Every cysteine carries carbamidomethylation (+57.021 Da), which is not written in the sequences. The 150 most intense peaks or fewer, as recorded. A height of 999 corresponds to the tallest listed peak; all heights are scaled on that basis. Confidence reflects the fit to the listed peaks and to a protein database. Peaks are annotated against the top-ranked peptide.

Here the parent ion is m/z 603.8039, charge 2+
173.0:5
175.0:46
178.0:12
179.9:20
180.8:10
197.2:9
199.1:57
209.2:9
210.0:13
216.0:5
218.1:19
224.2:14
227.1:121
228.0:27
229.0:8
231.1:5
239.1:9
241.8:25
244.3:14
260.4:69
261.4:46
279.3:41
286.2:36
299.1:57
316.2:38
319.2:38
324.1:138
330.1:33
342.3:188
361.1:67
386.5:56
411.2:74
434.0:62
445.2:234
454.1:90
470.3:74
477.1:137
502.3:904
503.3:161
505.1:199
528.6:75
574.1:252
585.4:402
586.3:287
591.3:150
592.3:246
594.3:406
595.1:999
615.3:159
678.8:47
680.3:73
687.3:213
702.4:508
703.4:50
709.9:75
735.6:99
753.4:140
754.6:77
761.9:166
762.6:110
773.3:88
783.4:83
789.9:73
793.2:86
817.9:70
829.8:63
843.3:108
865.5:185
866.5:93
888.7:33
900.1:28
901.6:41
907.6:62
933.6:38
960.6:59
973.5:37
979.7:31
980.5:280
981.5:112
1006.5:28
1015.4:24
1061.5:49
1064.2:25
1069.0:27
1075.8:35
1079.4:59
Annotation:
mz,ion
445.2,y4
502.3,y5
615.3,y6
702.4,y7
865.5,y8
980.5,y9
227.1,b2
342.3,b3
505.1,b4
592.3,b5
762.6,b7
973.5,b9
330.1,y3-H2O
324.1,b3-H2O
687.3,b6-H2O
199.1,a2
477.1,a4
595.1,precursor-H2O++
503.3,y5 isotope
703.4,y7 isotope
866.5,y8 isotope
981.5,y9 isotope
Call: (+26)-LSDYSIGPNSK, probability 0.85
PTMs: an acetaldehyde adduct on the N-terminus | Cleavages seen: 7 of 10 | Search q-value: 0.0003 | Protein match: Ubiquitin-like protein 4A (UBL4A, P11441) | Position in protein: 56-66 | Protein's organism: Homo sapiens

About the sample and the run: In terms of species, the sample is from Homo sapiens. Sample details: strain: MCF-7; material: cells; extract: immunoprecipitate, in-gel trypsin digest. The peptides come from proteins digested with trypsin. Fragment masses are of low resolution, good to about 0.5 m/z.